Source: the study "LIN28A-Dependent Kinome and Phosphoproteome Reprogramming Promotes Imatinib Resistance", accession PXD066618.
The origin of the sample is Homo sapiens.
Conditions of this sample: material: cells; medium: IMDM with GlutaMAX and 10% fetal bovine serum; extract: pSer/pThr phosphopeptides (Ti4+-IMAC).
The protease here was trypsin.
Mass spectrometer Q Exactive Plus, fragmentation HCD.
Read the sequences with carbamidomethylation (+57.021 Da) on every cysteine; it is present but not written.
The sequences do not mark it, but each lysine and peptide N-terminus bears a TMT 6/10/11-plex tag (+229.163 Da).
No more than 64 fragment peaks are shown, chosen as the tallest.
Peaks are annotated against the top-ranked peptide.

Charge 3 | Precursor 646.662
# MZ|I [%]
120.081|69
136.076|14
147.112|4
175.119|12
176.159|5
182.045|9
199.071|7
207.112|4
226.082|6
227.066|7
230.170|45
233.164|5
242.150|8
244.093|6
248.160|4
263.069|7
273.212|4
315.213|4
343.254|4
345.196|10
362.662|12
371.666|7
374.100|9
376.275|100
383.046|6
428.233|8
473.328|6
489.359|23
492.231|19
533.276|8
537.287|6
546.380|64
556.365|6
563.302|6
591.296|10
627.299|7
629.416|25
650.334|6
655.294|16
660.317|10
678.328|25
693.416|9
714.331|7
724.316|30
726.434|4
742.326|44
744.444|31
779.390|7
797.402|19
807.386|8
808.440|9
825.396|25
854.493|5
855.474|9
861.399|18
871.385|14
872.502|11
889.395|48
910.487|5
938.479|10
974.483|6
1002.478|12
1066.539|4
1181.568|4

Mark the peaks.
y1 +K at 376.275, y2 +L at 489.359, y3 +G at 546.380, y4 +M[+15.9949] at 693.416, y5 +D at 808.440, y11^2 at 797.402, b1 +D at 345.196, b2 +M[+15.9949] at 492.231, b3 +Y at 655.294, b4 +S at 742.326, b5 +F at 889.395, b6 +L at 1002.478, y4-64 at 629.416, y5-64 at 744.444, y6-64 at 872.502, b2-64 at 428.233, b3-64 at 591.296, b4-64 at 678.328, b4-18 at 724.316, b5-64 at 825.396, b5-18 at 871.385, b6-64 at 938.479, b7-64 at 1066.539, b8-64 at 1181.568, a3 at 627.299, a4 at 714.331, a5 at 861.399, a6 at 974.483, internal LQ at 242.150, internal QD at 244.093, internal DM[+15.9949] at 263.069, imm. F at 120.081, imm. Y at 136.076, whole tag at 230.170

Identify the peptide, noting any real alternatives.
DM[+15.9949]YSFLQDM[+15.9949]GLK
Certainty: 0.99

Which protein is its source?
Alpha-2-macroglobulin (A2M, Q7SIH1, Bos taurus), residues 667 to 678.

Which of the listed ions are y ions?
y1, y2, y3, y4, y5 and y11.

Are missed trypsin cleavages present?
Count: 0.